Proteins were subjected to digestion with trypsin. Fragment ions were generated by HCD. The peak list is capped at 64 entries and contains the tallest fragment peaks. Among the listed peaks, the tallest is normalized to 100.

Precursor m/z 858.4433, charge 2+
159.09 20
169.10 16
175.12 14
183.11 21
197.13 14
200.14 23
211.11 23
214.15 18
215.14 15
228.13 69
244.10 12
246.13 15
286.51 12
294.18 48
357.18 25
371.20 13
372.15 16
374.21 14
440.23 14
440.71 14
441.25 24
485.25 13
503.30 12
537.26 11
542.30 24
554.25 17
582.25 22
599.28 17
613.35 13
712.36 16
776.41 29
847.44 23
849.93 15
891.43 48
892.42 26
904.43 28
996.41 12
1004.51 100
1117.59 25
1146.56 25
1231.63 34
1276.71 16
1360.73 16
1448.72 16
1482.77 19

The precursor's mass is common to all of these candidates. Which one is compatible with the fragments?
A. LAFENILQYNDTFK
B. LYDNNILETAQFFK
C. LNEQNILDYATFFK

Choice C (LNEQNILDYATFFK). Ion types: b and y; matched: 1 for A, 2 for B and 12 for C.

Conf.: 90%
Fragment annotation:
1004.51,y8
228.13,b2
891.43,y7
294.18,y2
1231.63,y10
776.41,y6
1117.59,y9
357.18,b3
441.25,y3
542.30,y4
211.11,b2-NH3
200.14,a2
582.25,b5-NH3
599.28,b5
372.15,internal NEQ
712.36,b6
849.93,precursor-NH3^2
244.10,internal NE